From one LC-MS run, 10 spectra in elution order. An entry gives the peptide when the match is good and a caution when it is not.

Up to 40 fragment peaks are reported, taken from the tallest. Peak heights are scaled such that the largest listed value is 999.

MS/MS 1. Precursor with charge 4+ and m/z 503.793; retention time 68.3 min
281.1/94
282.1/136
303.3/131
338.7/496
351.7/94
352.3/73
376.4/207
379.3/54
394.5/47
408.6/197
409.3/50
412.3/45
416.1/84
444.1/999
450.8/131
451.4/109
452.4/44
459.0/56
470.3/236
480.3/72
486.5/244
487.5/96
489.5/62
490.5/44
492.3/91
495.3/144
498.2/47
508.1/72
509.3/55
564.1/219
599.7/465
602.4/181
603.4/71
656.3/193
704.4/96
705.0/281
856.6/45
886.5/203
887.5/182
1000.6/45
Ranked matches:
1. HEAAVPPLAIPSARPEK[TMT6plex]	very strong, 99%
Fragment annotation: 376.4 = y1, 602.4 = y3, 459.0 = y6(2+), 564.1 = y8(2+), 599.7 = y9(2+), 656.3 = y10(2+), 704.4 = y11(2+), 470.3 = y11(3+), 409.3 = b4, 508.1 = b5, 303.3 = b6(2+), 351.7 = b7(2+), 408.6 = b8(2+), 886.5 = b9, 444.1 = b9(2+), 480.3 = a5, 603.4 = y3+i

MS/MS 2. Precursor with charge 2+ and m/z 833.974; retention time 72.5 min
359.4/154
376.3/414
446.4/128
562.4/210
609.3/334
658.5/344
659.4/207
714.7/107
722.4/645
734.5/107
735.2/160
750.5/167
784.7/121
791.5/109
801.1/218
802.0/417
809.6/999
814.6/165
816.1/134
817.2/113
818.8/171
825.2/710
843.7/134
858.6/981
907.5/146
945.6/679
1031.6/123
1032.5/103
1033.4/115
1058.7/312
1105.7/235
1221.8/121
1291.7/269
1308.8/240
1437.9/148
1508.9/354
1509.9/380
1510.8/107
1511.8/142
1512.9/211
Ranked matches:
1. [TMT6plex]-ESYLSPAQSVK[TMT6plex]	very strong, 99%
Fragment annotation: 376.3 = y1, 562.4 = y3, 858.6 = y6, 945.6 = y7, 1058.7 = y8, 1221.8 = y9, 1308.8 = y10, 446.4 = b2, 609.3 = b3, 722.4 = b4, 809.6 = b5, 1105.7 = b8, 1291.7 = b10, 791.5 = b5-18, 359.4 = b1 or y1-17, 825.2 = parent-18(2+)

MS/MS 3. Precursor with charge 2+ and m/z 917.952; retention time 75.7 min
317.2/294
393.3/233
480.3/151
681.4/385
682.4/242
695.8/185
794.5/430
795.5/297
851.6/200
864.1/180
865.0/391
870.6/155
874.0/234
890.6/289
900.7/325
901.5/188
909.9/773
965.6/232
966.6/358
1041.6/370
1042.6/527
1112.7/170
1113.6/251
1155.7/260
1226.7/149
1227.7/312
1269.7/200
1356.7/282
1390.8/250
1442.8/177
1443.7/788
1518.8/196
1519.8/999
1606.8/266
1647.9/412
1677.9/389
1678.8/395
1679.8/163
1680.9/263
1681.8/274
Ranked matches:
1. [TMT6plex]-YSSNLGNFNYEQR[Methyl]	strong, 85%
2. anything else	very weak, 15%
Fragment annotation: 317.2 = y2, 870.6 = y6, 1041.6 = y8, 1442.8 = y12, 393.3 = b1, 480.3 = b2, 681.4 = b4, 794.5 = b5, 851.6 = b6, 965.6 = b7, 1112.7 = b8, 1226.7 = b9, 1518.8 = b11, 909.9 = parent-17(2+)

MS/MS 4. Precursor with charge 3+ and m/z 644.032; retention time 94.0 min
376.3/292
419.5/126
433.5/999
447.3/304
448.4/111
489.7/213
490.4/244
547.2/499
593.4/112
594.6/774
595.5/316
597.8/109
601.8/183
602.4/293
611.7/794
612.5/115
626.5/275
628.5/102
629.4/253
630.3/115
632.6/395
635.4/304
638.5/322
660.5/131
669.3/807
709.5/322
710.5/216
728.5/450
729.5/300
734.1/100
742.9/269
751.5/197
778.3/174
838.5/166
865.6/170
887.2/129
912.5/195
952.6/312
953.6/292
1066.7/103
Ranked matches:
1. [TMT6plex]-GLQTVHINEN[Deamidated]FAK[TMT6plex]	strong, 95%
Fragment annotation: 376.3 = y1, 447.3 = y2, 594.6 = y3, 709.5 = y4, 838.5 = y5, 952.6 = y6, 601.8 = y8(2+), 629.4 = b4, 728.5 = b5, 865.6 = b6, 433.5 = b6(2+), 489.7 = b7(2+), 547.2 = b8(2+), 611.7 = b9(2+), 669.3 = b10(2+), 742.9 = b11(2+), 778.3 = b12(2+), 448.4 = y2+i, 595.5 = y3+i, 630.3 = b4+i

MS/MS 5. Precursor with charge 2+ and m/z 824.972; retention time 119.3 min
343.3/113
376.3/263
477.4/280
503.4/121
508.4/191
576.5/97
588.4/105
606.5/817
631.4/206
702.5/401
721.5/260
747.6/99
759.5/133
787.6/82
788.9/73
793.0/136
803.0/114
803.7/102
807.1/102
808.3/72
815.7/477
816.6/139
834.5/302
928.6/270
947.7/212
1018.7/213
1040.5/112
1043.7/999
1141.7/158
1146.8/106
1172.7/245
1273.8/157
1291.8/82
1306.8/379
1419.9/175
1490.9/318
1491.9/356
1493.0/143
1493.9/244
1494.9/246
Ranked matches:
1. [TMT6plex]-LC[Carbamidomethyl]QAILDETK[TMT6plex]	very strong, 99%
Fragment annotation: 376.3 = y1, 477.4 = y2, 606.5 = y3, 721.5 = y4, 834.5 = y5, 947.7 = y6, 1018.7 = y7, 1146.8 = y8, 1306.8 = y9, 343.3 = b1, 503.4 = b2, 631.4 = b3, 702.5 = b4, 928.6 = b6, 1043.7 = b7, 1172.7 = b8, 1273.8 = b9, 588.4 = y3-18

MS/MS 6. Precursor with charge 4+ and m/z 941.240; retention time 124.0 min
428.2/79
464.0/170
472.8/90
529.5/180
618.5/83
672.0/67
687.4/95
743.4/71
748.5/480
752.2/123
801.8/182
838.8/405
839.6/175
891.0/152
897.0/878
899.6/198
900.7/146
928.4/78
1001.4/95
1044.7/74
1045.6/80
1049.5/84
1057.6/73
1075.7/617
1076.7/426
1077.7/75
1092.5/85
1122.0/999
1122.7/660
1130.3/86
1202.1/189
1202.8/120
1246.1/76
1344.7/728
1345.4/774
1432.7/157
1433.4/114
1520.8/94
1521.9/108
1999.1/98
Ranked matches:
1. [TMT6plex]-ALN[Deamidated]SASTSLPTSC[Carbamidomethyl]PGSEPVPTHQQGQPALELK[TMT6plex]	moderate, 75%
2. anything else	very weak, 25%
Fragment annotation: 618.5 = y3, 899.6 = y6, 838.8 = y13(2+), 1001.4 = y16(2+), 1044.7 = y17(2+), 1122.0 = y19(2+), 748.5 = y19(3+), 1202.1 = y20(2+), 801.8 = y20(3+), 1344.7 = y23(2+), 529.5 = b3, 687.4 = b5, 1075.7 = b9, 1520.8 = b13, 1092.5 = b20(2+), 928.4 = y24-18(3+), 1057.6 = b9-18, 1202.8 = b22-18(2+), 900.7 = y6+i, 1076.7 = b9+i, 1521.9 = b13+i

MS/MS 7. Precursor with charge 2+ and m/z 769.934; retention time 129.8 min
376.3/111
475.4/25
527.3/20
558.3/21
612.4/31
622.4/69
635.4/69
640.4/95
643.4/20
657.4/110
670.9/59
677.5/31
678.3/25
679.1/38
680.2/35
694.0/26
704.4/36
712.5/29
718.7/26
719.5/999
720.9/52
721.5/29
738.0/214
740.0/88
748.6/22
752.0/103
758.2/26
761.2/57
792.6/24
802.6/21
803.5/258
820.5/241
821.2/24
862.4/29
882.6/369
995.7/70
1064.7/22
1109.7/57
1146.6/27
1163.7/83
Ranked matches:
1. VVAC[Carbamidomethyl]NLYPFVK[TMT6plex]	very strong, 99%
Fragment annotation: 376.3 = y1, 475.4 = y2, 622.4 = y3, 719.5 = y4, 882.6 = y5, 995.7 = y6, 1109.7 = y7, 635.4 = y8(2+), 670.9 = y9(2+), 657.4 = b6, 820.5 = b7, 1064.7 = b9, 1163.7 = b10, 527.3 = b5-17, 640.4 = b6-17, 802.6 = b7-18, 803.5 = b7-17, 1146.6 = b10-17

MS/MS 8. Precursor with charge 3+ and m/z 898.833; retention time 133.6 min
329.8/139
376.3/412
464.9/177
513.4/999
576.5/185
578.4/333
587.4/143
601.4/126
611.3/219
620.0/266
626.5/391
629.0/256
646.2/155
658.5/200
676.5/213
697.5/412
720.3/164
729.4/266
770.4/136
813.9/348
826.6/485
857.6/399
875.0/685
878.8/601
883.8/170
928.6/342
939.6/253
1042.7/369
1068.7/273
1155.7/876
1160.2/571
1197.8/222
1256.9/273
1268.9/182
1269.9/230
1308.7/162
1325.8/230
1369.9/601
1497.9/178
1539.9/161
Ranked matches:
1. [TMT6plex]-TQQAAQANITLQEQ[Deamidated]IEAIHK[TMT6plex]	very strong, 99%
Fragment annotation: 376.3 = y1, 513.4 = y2, 626.5 = y3, 697.5 = y4, 826.6 = y5, 939.6 = y6, 1068.7 = y7, 1197.8 = y8, 1325.8 = y9, 720.3 = y10(2+), 1539.9 = y11, 770.4 = y11(2+), 587.4 = b3, 658.5 = b4, 329.8 = b4(2+), 729.4 = b5, 857.6 = b6, 928.6 = b7, 464.9 = b7(2+), 1042.7 = b8, 1155.7 = b9, 578.4 = b9(2+), 1256.9 = b10, 629.0 = b10(2+), 1369.9 = b11, 1497.9 = b12, 813.9 = b13(2+), 878.8 = b14(2+), 1160.2 = b19(2+), 1308.7 = y9-17, 620.0 = b10-18(2+), 676.5 = b11-18(2+)

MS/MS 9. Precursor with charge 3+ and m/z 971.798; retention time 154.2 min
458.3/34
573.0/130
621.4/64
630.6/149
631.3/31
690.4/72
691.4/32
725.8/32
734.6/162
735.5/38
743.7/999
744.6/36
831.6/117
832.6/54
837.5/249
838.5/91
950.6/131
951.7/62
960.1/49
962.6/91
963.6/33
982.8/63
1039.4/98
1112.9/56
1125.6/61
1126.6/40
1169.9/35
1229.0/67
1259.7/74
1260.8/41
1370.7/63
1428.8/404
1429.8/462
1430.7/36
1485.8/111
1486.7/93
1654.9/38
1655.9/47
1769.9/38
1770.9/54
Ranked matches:
1. [TMT6plex]-VEYPIMYSTDPEN[Deamidated]GHIFNC[Carbamidomethyl]IQR	very strong, 98%
Fragment annotation: 690.4 = y5, 837.5 = y6, 950.6 = y7, 573.0 = y9(2+), 1259.7 = y10, 630.6 = y10(2+), 1485.8 = y12, 743.7 = y12(2+), 1229.0 = y20(2+), 458.3 = b2, 621.4 = b3, 831.6 = b5, 962.6 = b6, 1125.6 = b7, 1428.8 = b10, 1654.9 = b12, 1769.9 = b13, 982.8 = b15(2+), 1039.4 = b16(2+), 1169.9 = b18(2+), 734.6 = y12-18(2+), 1770.9 = y15-18, 691.4 = y5+i, 832.6 = b5+i, 838.5 = y6+i, 951.7 = y7+i, 963.6 = b6+i, 1260.8 = y10+i, 1486.7 = y12+i, 1655.9 = b12+i

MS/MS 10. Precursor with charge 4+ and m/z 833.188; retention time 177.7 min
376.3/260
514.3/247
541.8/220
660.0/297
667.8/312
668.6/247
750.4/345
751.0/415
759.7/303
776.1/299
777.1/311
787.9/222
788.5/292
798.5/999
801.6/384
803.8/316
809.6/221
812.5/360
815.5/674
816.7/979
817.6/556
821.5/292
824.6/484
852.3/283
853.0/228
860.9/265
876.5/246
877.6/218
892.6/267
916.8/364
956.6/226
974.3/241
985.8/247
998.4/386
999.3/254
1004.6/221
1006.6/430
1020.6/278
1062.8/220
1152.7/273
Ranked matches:
1. [TMT6plex]-LATM[Oxidation]MVQGQEYEAGGSVIHPLNLHMK[TMT6plex] as its M+1 isotope	weak, 50%
2. [TMT6plex]-LATMM[Oxidation]VQGQEYEAGGSVIHPLNLHMK[TMT6plex] as its M+1 isotope	very weak, 35%
3. anything else	very weak, 15%
Fragment annotation for the leading candidate: 376.3 = y1, 759.7 = y11(2+), 816.7 = y13(2+), 852.3 = y14(2+), 916.8 = y15(2+), 998.4 = y16(2+), 1062.8 = y17(2+), 892.6 = b6, 1020.6 = b7

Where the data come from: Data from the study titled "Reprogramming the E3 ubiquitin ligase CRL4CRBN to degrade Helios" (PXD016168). The sample was obtained from Homo sapiens. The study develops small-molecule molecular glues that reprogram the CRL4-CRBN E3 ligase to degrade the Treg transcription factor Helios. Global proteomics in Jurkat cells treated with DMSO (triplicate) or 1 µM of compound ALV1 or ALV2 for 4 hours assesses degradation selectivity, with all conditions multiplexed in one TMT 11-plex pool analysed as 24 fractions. Experimental condition: run type: fraction series; strain: Jurkat; material: cells; health: T-cell acute lymphoblastic leukemia cell line; time: 4 hours; tmt channels: vehicle (DMSO) x3, ALV1 1 µM, ALV2 1 µM; fraction: 12. The peptides result from digestion with trypsin. MS instrument: Orbitrap Fusion Lumos | fragmentation: CID. Low-resolution MS/MS; allow 0.5 m/z on fragment masses.